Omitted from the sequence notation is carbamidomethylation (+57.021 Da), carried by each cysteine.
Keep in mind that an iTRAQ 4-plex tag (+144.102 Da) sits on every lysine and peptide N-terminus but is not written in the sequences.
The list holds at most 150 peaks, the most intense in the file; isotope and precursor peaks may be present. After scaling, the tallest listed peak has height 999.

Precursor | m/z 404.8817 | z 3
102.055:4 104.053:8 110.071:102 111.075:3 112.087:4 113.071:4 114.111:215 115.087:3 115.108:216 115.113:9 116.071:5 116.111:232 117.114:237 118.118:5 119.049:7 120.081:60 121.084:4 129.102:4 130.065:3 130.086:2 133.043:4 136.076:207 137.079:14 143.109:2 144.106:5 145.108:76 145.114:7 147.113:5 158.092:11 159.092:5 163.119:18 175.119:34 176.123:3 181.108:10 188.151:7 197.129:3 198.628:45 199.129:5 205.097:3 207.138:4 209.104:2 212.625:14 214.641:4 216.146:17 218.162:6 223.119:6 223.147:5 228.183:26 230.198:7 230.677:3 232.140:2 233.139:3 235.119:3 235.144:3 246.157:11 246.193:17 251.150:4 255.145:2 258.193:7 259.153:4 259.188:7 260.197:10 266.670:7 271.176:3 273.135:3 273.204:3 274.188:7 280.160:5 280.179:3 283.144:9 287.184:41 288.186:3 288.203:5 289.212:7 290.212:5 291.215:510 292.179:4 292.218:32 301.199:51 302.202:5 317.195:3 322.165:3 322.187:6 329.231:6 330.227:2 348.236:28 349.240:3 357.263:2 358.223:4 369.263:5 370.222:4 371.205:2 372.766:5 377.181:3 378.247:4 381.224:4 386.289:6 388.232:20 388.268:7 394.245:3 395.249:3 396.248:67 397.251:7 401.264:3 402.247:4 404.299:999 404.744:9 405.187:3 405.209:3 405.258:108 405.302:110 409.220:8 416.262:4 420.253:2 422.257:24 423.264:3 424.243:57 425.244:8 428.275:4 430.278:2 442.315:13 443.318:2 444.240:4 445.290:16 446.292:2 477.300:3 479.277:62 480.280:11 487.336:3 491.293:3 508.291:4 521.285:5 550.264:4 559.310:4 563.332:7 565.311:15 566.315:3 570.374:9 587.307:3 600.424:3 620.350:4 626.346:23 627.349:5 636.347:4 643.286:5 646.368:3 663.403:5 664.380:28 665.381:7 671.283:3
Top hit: AAHYFGMK (confidence 0.90)
Mods: only the fixed ones; Intensity explained: 54%; Bonds covered: 7 of 7; Protein: Sphingosine-1-phosphate lyase 1 (Sgpl1, Q8R0X7); Location: 248-255; Species: Mus musculus
Labelled peaks:
- 291.215: y1
- 422.257: y2
- 479.277: y3
- 626.346: y4
- 216.146: b1
- 287.184: b2
- 424.243: b3
- 212.625: b3++
- 587.307: b4
- 273.204: y1-H2O
- 274.188: y1-NH3
- 188.151: a1
- 259.188: a2
- 396.248: a3
- 559.310: a4
- 181.108: internal-AH-CO
- 205.097: internal-FG
- 209.104: internal-AH
- 104.053: Imm-M
- 110.071: Imm-H
- 120.081: Imm-F
- 136.076: Imm-Y
- 145.108: tag ion
- 114.111: reporter ion
- 115.108: reporter ion
- 115.113: reporter ion
- 116.111: reporter ion
- 117.114: reporter ion
- 111.075: Imm-H 13C
- 118.118: reporter ion 13C
- 121.084: Imm-F 13C
- 137.079: Imm-Y 13C
- 288.186: b2 13C
- 292.218: y1 13C
- 397.251: a3 13C
- 423.264: y2 13C
- 425.244: b3 13C
- 480.280: y3 13C
- 627.349: y4 13C

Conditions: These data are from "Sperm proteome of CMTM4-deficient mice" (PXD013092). This sample is of Mus musculus origin. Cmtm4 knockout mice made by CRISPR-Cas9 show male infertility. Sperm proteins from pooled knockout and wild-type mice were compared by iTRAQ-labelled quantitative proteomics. Experimental condition: material: sperm; itraq mix: Cmtm4 knockout and wild type. Proteins were cut into peptides with trypsin. Acquired on Q Exactive.